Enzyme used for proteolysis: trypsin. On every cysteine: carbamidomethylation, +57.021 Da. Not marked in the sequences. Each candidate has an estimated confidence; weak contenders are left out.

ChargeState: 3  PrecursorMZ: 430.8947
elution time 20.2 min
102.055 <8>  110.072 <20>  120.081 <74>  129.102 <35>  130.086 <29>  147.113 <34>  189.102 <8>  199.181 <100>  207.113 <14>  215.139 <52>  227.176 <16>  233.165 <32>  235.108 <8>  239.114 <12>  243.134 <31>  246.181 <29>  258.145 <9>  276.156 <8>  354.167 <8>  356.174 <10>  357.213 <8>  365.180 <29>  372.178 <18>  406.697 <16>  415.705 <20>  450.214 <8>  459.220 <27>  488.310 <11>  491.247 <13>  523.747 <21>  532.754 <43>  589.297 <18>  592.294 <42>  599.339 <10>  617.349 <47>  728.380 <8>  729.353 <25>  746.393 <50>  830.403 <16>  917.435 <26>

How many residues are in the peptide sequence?
Its length is 11 residues.

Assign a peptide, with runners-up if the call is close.
ILFSTHTTNEK
Chance of being right: 99%

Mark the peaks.
147.113 is y1, 276.156 is y2, 491.247 is y4, 592.294 is y5, 729.353 is y6, 365.180 is y6²⁺, 830.403 is y7, 415.705 is y7²⁺, 917.435 is y8, 459.220 is y8²⁺, 532.754 is y9²⁺, 589.297 is y10²⁺, 227.176 is b2, 129.102 is y1-H2O, 130.086 is y1-NH3, 258.145 is y2-H2O, 356.174 is y6-H2O²⁺, 406.697 is y7-H2O²⁺, 450.214 is y8-H2O²⁺, 523.747 is y9-H2O²⁺, 199.181 is a2, 207.113 is int. FS-CO, 235.108 is int. FS, 239.114 is int. TH, 102.055 is imm. E, 110.072 is imm. H, 120.081 is imm. F

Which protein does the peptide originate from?
Homoserine dehydrogenase (hom, P56429, Helicobacter pylori), residues 385 to 395.

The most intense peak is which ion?
That's a2 at m/z 199.181, in other words the first 2 residues (IL), charge 1+, minus CO.